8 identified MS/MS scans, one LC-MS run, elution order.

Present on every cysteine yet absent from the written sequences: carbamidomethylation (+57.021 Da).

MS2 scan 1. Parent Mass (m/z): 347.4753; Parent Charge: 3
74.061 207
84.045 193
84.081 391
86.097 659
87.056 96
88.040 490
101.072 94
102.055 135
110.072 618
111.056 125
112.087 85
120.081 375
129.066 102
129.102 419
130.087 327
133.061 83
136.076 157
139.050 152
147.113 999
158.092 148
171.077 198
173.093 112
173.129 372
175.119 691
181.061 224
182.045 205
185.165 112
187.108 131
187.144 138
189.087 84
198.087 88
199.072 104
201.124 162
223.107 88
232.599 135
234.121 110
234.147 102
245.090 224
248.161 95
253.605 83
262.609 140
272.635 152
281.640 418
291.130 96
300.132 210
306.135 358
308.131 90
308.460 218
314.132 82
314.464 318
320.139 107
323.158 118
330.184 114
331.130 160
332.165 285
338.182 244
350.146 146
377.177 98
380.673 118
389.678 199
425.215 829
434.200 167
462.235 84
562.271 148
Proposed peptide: DM[Oxidation]DTHSYR, 0.99
Bond coverage: 6 of 7
Annotation:
74.061 207 [immonium T]
84.045 193 [n/a]
84.081 391 [n/a]
86.097 659 [n/a]
87.056 96 [n/a]
88.040 490 [a1]
101.072 94 [n/a]
102.055 135 [n/a]
110.072 618 [immonium H]
111.056 125 [n/a]
112.087 85 [immonium R-NH3]
120.081 375 [n/a]
129.066 102 [n/a]
129.102 419 [n/a]
130.087 327 [n/a]
133.061 83 [n/a]
136.076 157 [immonium Y]
139.050 152 [n/a]
147.113 999 [n/a]
158.092 148 [y1-NH3]
171.077 198 [n/a]
173.093 112 [n/a]
173.129 372 [n/a]
175.119 691 [y1]
181.061 224 [n/a]
182.045 205 [n/a]
185.165 112 [n/a]
187.108 131 [n/a]
187.144 138 [n/a]
189.087 84 [n/a]
198.087 88 [n/a]
199.072 104 [b2-CH4SO]
201.124 162 [n/a]
223.107 88 [n/a]
232.599 135 [n/a]
234.121 110 [n/a]
234.147 102 [n/a]
245.090 224 [n/a]
248.161 95 [n/a]
253.605 83 [n/a]
262.609 140 [n/a]
272.635 152 [y4-H2O 2+]
281.640 418 [y4 2+]
291.130 96 [n/a]
300.132 210 [n/a]
306.135 358 [n/a]
308.131 90 [n/a]
308.460 218 [n/a]
314.132 82 [n/a]
314.464 318 [n/a]
320.139 107 [n/a]
323.158 118 [y5-H2O 2+]
330.184 114 [n/a]
331.130 160 [n/a]
332.165 285 [y5 2+]
338.182 244 [y2]
350.146 146 [n/a]
377.177 98 [n/a]
380.673 118 [y6-H2O 2+]
389.678 199 [y6 2+]
425.215 829 [y3]
434.200 167 [n/a]
462.235 84 [n/a]
562.271 148 [y4]

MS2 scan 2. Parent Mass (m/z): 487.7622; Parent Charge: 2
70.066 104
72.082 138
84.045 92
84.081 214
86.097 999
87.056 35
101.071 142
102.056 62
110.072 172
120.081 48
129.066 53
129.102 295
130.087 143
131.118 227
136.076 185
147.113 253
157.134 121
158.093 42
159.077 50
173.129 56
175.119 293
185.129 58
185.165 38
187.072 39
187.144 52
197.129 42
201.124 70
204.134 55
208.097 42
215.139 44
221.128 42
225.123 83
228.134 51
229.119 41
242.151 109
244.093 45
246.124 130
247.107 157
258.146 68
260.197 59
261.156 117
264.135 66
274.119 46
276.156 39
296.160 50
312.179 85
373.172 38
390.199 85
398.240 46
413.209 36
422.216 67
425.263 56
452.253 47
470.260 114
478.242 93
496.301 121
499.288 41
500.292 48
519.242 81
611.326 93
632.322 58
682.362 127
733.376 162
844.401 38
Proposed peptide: LQTLENEK, 0.99
Bond coverage: 6 of 7
Annotation:
70.066 104 [n/a]
72.082 138 [n/a]
84.045 92 [immonium E-H2O]
84.081 214 [immonium K-NH3]
86.097 999 [immonium L/I]
87.056 35 [immonium N]
101.071 142 [immonium Q]
102.056 62 [immonium E]
110.072 172 [n/a]
120.081 48 [n/a]
129.066 53 [n/a]
129.102 295 [y1-H2O]
130.087 143 [y1-NH3]
131.118 227 [n/a]
136.076 185 [n/a]
147.113 253 [y1]
157.134 121 [n/a]
158.093 42 [n/a]
159.077 50 [n/a]
173.129 56 [n/a]
175.119 293 [n/a]
185.129 58 [n/a]
185.165 38 [n/a]
187.072 39 [n/a]
187.144 52 [n/a]
197.129 42 [n/a]
201.124 70 [n/a]
204.134 55 [n/a]
208.097 42 [n/a]
215.139 44 [n/a]
221.128 42 [n/a]
225.123 83 [b2-NH3]
228.134 51 [n/a]
229.119 41 [n/a]
242.151 109 [b2]
244.093 45 [n/a]
246.124 130 [n/a]
247.107 157 [n/a]
258.146 68 [y2-H2O]
260.197 59 [n/a]
261.156 117 [n/a]
264.135 66 [n/a]
274.119 46 [n/a]
276.156 39 [y2]
296.160 50 [n/a]
312.179 85 [n/a]
373.172 38 [y3-NH3]
390.199 85 [y3]
398.240 46 [n/a]
413.209 36 [n/a]
422.216 67 [y7-H2O 2+]
425.263 56 [n/a]
452.253 47 [n/a]
470.260 114 [n/a]
478.242 93 [n/a]
496.301 121 [n/a]
499.288 41 [n/a]
500.292 48 [n/a]
519.242 81 [y4]
611.326 93 [n/a]
632.322 58 [y5]
682.362 127 [n/a]
733.376 162 [y6]
844.401 38 [y7-NH3]

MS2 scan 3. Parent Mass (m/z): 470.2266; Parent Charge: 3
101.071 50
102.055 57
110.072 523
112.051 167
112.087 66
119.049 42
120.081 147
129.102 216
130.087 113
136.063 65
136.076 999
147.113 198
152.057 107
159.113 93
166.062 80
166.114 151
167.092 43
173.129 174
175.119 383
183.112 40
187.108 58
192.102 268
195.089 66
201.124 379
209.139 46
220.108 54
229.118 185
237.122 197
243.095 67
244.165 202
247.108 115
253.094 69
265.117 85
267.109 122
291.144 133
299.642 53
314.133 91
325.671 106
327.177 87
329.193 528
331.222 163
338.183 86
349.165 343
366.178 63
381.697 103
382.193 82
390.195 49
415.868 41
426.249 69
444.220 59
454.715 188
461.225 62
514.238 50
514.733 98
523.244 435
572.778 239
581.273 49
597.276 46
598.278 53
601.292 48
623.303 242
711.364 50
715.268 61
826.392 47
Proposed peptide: YTVHEEFGDRR, 0.99
Bond coverage: 8 of 10
Annotation:
101.071 50 [n/a]
102.055 57 [immonium E]
110.072 523 [immonium H]
112.051 167 [n/a]
112.087 66 [immonium R-NH3]
119.049 42 [n/a]
120.081 147 [immonium F]
129.102 216 [n/a]
130.087 113 [n/a]
136.063 65 [n/a]
136.076 999 [immonium Y]
147.113 198 [n/a]
152.057 107 [n/a]
159.113 93 [n/a]
166.062 80 [n/a]
166.114 151 [y2 2+]
167.092 43 [n/a]
173.129 174 [internal-TV-CO]
175.119 383 [y1]
183.112 40 [internal-TV-H2O]
187.108 58 [n/a]
192.102 268 [n/a]
195.089 66 [n/a]
201.124 379 [internal-TV]
209.139 46 [n/a]
220.108 54 [n/a]
229.118 185 [n/a]
237.122 197 [a2]
243.095 67 [n/a]
244.165 202 [n/a]
247.108 115 [b2-H2O]
253.094 69 [n/a]
265.117 85 [b2]
267.109 122 [internal-HE]
291.144 133 [n/a]
299.642 53 [n/a]
314.133 91 [n/a]
325.671 106 [y5 2+]
327.177 87 [n/a]
329.193 528 [n/a]
331.222 163 [y2]
338.183 86 [internal-TVH]
349.165 343 [y8 3+]
366.178 63 [internal-VHE]
381.697 103 [n/a]
382.193 82 [n/a]
390.195 49 [y6 2+]
415.868 41 [y10 3+]
426.249 69 [n/a]
444.220 59 [n/a]
454.715 188 [y7 2+]
461.225 62 [n/a]
514.238 50 [y8-H2O 2+]
514.733 98 [y8-NH3 2+]
523.244 435 [y8 2+]
572.778 239 [y9 2+]
581.273 49 [n/a]
597.276 46 [n/a]
598.278 53 [n/a]
601.292 48 [n/a]
623.303 242 [y10 2+]
711.364 50 [n/a]
715.268 61 [n/a]
826.392 47 [n/a]

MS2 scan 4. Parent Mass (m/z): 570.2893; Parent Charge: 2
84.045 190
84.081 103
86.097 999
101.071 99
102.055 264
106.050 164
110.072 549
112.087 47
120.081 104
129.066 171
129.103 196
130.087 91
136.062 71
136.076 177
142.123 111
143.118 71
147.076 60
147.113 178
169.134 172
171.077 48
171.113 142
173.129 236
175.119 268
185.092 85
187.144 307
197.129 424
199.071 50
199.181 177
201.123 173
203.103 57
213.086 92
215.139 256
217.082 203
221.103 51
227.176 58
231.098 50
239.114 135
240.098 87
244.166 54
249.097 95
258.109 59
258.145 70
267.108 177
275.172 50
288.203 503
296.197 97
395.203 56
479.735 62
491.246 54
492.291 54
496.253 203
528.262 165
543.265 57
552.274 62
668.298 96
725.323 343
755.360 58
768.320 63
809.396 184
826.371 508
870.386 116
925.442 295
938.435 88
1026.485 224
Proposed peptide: ITVTGGDTYGR, 0.99
Bond coverage: 8 of 10
Annotation:
84.045 190 [n/a]
84.081 103 [n/a]
86.097 999 [immonium L/I]
101.071 99 [n/a]
102.055 264 [n/a]
106.050 164 [n/a]
110.072 549 [n/a]
112.087 47 [immonium R-NH3]
120.081 104 [n/a]
129.066 171 [n/a]
129.103 196 [n/a]
130.087 91 [n/a]
136.062 71 [n/a]
136.076 177 [immonium Y]
142.123 111 [n/a]
143.118 71 [n/a]
147.076 60 [n/a]
147.113 178 [n/a]
169.134 172 [n/a]
171.077 48 [n/a]
171.113 142 [n/a]
173.129 236 [internal-TV-CO]
175.119 268 [y1]
185.092 85 [n/a]
187.144 307 [a2]
197.129 424 [b2-H2O]
199.071 50 [internal-DT-H2O]
199.181 177 [n/a]
201.123 173 [internal-TV]
203.103 57 [n/a]
213.086 92 [n/a]
215.139 256 [b2]
217.082 203 [internal-DT]
221.103 51 [n/a]
227.176 58 [n/a]
231.098 50 [n/a]
239.114 135 [n/a]
240.098 87 [n/a]
244.166 54 [n/a]
249.097 95 [n/a]
258.109 59 [n/a]
258.145 70 [internal-VTG]
267.108 177 [n/a]
275.172 50 [n/a]
288.203 503 [n/a]
296.197 97 [b3-H2O]
395.203 56 [y3]
479.735 62 [n/a]
491.246 54 [n/a]
492.291 54 [n/a]
496.253 203 [y4]
528.262 165 [n/a]
543.265 57 [n/a]
552.274 62 [n/a]
668.298 96 [y6]
725.323 343 [y7]
755.360 58 [n/a]
768.320 63 [n/a]
809.396 184 [n/a]
826.371 508 [y8]
870.386 116 [n/a]
925.442 295 [y9]
938.435 88 [n/a]
1026.485 224 [y10]

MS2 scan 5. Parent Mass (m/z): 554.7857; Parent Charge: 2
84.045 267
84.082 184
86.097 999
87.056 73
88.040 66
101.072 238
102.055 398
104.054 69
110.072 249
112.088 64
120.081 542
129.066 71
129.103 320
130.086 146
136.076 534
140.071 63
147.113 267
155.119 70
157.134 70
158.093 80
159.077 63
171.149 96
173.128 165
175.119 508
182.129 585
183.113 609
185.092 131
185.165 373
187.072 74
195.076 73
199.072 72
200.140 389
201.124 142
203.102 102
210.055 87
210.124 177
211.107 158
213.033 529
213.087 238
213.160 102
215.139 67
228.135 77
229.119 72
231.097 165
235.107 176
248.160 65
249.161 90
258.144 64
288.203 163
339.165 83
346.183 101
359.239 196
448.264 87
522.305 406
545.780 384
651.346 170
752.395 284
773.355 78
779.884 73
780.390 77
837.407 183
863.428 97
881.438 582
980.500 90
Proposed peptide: QVETEYALR, 0.99
Bond coverage: 8 of 8
Annotation:
84.045 267 [immonium E-H2O]
84.082 184 [n/a]
86.097 999 [immonium L/I]
87.056 73 [n/a]
88.040 66 [n/a]
101.072 238 [a1]
102.055 398 [immonium E]
104.054 69 [n/a]
110.072 249 [n/a]
112.088 64 [immonium R-NH3]
120.081 542 [n/a]
129.066 71 [n/a]
129.103 320 [n/a]
130.086 146 [n/a]
136.076 534 [immonium Y]
140.071 63 [n/a]
147.113 267 [n/a]
155.119 70 [n/a]
157.134 70 [n/a]
158.093 80 [y1-NH3]
159.077 63 [n/a]
171.149 96 [n/a]
173.128 165 [n/a]
175.119 508 [y1]
182.129 585 [n/a]
183.113 609 [n/a]
185.092 131 [n/a]
185.165 373 [n/a]
187.072 74 [n/a]
195.076 73 [n/a]
199.072 72 [n/a]
200.140 389 [a2]
201.124 142 [internal-VE-CO]
203.102 102 [internal-ET-CO]
210.055 87 [n/a]
210.124 177 [b2-H2O]
211.107 158 [b2-NH3]
213.033 529 [n/a]
213.087 238 [internal-ET-H2O]
213.160 102 [n/a]
215.139 67 [n/a]
228.135 77 [b2]
229.119 72 [internal-VE]
231.097 165 [internal-ET]
235.107 176 [internal-YA]
248.160 65 [n/a]
249.161 90 [n/a]
258.144 64 [n/a]
288.203 163 [y2]
339.165 83 [b3-H2O]
346.183 101 [n/a]
359.239 196 [y3]
448.264 87 [n/a]
522.305 406 [y4]
545.780 384 [prec-H2O 2+]
651.346 170 [y5]
752.395 284 [y6]
773.355 78 [n/a]
779.884 73 [n/a]
780.390 77 [n/a]
837.407 183 [n/a]
863.428 97 [y7-H2O]
881.438 582 [y7]
980.500 90 [y8]

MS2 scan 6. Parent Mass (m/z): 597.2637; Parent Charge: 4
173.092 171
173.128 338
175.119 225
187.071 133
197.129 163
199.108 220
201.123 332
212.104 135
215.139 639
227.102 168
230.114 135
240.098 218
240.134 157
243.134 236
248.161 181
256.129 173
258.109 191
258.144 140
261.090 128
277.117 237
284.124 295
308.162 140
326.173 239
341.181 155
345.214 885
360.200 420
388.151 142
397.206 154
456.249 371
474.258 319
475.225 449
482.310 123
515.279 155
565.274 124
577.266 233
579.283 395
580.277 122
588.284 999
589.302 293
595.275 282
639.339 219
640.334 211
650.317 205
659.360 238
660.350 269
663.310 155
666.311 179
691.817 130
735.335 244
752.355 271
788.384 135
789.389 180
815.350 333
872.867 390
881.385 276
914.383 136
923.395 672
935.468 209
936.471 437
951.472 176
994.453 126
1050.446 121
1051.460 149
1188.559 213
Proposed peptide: GPEGSLTDCSGHGHLEYDEPTK, 0.99
Bond coverage: 13 of 21
Annotation:
173.092 171 [n/a]
173.128 338 [n/a]
175.119 225 [n/a]
187.071 133 [n/a]
197.129 163 [n/a]
199.108 220 [n/a]
201.123 332 [n/a]
212.104 135 [n/a]
215.139 639 [n/a]
227.102 168 [n/a]
230.114 135 [n/a]
240.098 218 [n/a]
240.134 157 [internal-GSL-H2O]
243.134 236 [n/a]
248.161 181 [y2]
256.129 173 [a3]
258.109 191 [n/a]
258.144 140 [internal-GSL]
261.090 128 [n/a]
277.117 237 [n/a]
284.124 295 [b3]
308.162 140 [n/a]
326.173 239 [n/a]
341.181 155 [n/a]
345.214 885 [y3]
360.200 420 [n/a]
388.151 142 [n/a]
397.206 154 [n/a]
456.249 371 [y4-H2O]
474.258 319 [y4]
475.225 449 [n/a]
482.310 123 [n/a]
515.279 155 [n/a]
565.274 124 [n/a]
577.266 233 [n/a]
579.283 395 [n/a]
580.277 122 [n/a]
588.284 999 [n/a]
589.302 293 [n/a]
595.275 282 [n/a]
639.339 219 [n/a]
640.334 211 [n/a]
650.317 205 [n/a]
659.360 238 [n/a]
660.350 269 [n/a]
663.310 155 [y11 2+]
666.311 179 [n/a]
691.817 130 [y12 2+]
735.335 244 [y13 2+]
752.355 271 [y6]
788.384 135 [n/a]
789.389 180 [n/a]
815.350 333 [y14 2+]
872.867 390 [y15 2+]
881.385 276 [y7]
914.383 136 [y16-H2O 2+]
923.395 672 [y16 2+]
935.468 209 [n/a]
936.471 437 [n/a]
951.472 176 [n/a]
994.453 126 [n/a]
1050.446 121 [n/a]
1051.460 149 [n/a]
1188.559 213 [y10]

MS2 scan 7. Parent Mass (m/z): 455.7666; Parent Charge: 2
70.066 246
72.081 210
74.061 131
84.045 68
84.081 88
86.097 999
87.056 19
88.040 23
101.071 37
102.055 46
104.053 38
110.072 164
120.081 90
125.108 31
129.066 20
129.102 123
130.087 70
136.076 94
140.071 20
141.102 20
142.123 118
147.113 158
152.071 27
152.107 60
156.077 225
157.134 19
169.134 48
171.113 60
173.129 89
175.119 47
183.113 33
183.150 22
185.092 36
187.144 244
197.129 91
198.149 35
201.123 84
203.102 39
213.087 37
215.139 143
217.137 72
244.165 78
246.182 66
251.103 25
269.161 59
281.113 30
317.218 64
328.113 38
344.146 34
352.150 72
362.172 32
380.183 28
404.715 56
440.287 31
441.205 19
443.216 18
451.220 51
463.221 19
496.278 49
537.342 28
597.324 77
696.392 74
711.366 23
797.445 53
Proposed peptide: ITVVSTYK, 0.95
Bond coverage: 4 of 7
Annotation:
70.066 246 [n/a]
72.081 210 [immonium V]
74.061 131 [immonium T]
84.045 68 [n/a]
84.081 88 [immonium K-NH3]
86.097 999 [immonium L/I]
87.056 19 [n/a]
88.040 23 [n/a]
101.071 37 [n/a]
102.055 46 [n/a]
104.053 38 [n/a]
110.072 164 [n/a]
120.081 90 [n/a]
125.108 31 [n/a]
129.066 20 [n/a]
129.102 123 [y1-H2O]
130.087 70 [y1-NH3]
136.076 94 [immonium Y]
140.071 20 [n/a]
141.102 20 [n/a]
142.123 118 [n/a]
147.113 158 [y1]
152.071 27 [n/a]
152.107 60 [n/a]
156.077 225 [n/a]
157.134 19 [n/a]
169.134 48 [n/a]
171.113 60 [n/a]
173.129 89 [internal-TV-CO]
175.119 47 [n/a]
183.113 33 [internal-TV-H2O]
183.150 22 [n/a]
185.092 36 [n/a]
187.144 244 [a2]
197.129 91 [b2-H2O]
198.149 35 [n/a]
201.123 84 [internal-TV]
203.102 39 [n/a]
213.087 37 [n/a]
215.139 143 [b2]
217.137 72 [n/a]
244.165 78 [n/a]
246.182 66 [n/a]
251.103 25 [n/a]
269.161 59 [n/a]
281.113 30 [n/a]
317.218 64 [n/a]
328.113 38 [n/a]
344.146 34 [n/a]
352.150 72 [internal-STY]
362.172 32 [n/a]
380.183 28 [n/a]
404.715 56 [n/a]
440.287 31 [n/a]
441.205 19 [n/a]
443.216 18 [n/a]
451.220 51 [internal-VSTY]
463.221 19 [n/a]
496.278 49 [n/a]
537.342 28 [n/a]
597.324 77 [y5]
696.392 74 [y6]
711.366 23 [n/a]
797.445 53 [y7]

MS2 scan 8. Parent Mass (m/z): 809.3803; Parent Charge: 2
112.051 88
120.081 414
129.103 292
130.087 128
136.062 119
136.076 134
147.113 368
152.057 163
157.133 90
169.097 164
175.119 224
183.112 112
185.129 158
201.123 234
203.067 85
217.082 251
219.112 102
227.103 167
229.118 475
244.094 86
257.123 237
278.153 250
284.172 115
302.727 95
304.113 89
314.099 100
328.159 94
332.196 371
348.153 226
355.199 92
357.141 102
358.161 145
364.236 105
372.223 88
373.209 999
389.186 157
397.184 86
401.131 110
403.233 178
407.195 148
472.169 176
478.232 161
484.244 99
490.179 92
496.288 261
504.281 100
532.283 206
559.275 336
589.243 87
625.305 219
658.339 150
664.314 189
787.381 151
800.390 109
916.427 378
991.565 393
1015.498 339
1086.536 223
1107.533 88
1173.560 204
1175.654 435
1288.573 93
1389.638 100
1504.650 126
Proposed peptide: IDTDSAVEEVGEPEK, 0.99
Bond coverage: 12 of 14
Annotation:
112.051 88 [n/a]
120.081 414 [n/a]
129.103 292 [y1-H2O]
130.087 128 [y1-NH3]
136.062 119 [n/a]
136.076 134 [n/a]
147.113 368 [y1]
152.057 163 [n/a]
157.133 90 [n/a]
169.097 164 [n/a]
175.119 224 [n/a]
183.112 112 [n/a]
185.129 158 [n/a]
201.123 234 [a2]
203.067 85 [n/a]
217.082 251 [n/a]
219.112 102 [n/a]
227.103 167 [n/a]
229.118 475 [b2]
244.094 86 [n/a]
257.123 237 [n/a]
278.153 250 [n/a]
284.172 115 [n/a]
302.727 95 [n/a]
304.113 89 [internal-TDS]
314.099 100 [n/a]
328.159 94 [n/a]
332.196 371 [n/a]
348.153 226 [n/a]
355.199 92 [y3-H2O]
357.141 102 [n/a]
358.161 145 [internal-VEE]
364.236 105 [n/a]
372.223 88 [n/a]
373.209 999 [y3]
389.186 157 [n/a]
397.184 86 [n/a]
401.131 110 [n/a]
403.233 178 [n/a]
407.195 148 [n/a]
472.169 176 [n/a]
478.232 161 [n/a]
484.244 99 [y4-H2O]
490.179 92 [n/a]
496.288 261 [n/a]
504.281 100 [n/a]
532.283 206 [n/a]
559.275 336 [y5]
589.243 87 [n/a]
625.305 219 [n/a]
658.339 150 [y6]
664.314 189 [n/a]
787.381 151 [y7]
800.390 109 [n/a]
916.427 378 [y8]
991.565 393 [n/a]
1015.498 339 [y9]
1086.536 223 [y10]
1107.533 88 [n/a]
1173.560 204 [y11]
1175.654 435 [n/a]
1288.573 93 [y12]
1389.638 100 [y13]
1504.650 126 [y14]

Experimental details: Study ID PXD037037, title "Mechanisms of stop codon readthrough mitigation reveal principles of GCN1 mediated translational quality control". The study's record names Caenorhabditis elegans and Homo sapiens. The proteins were cleaved with trypsin. Acquisition details: instrument Q Exactive HF, fragmentation HCD.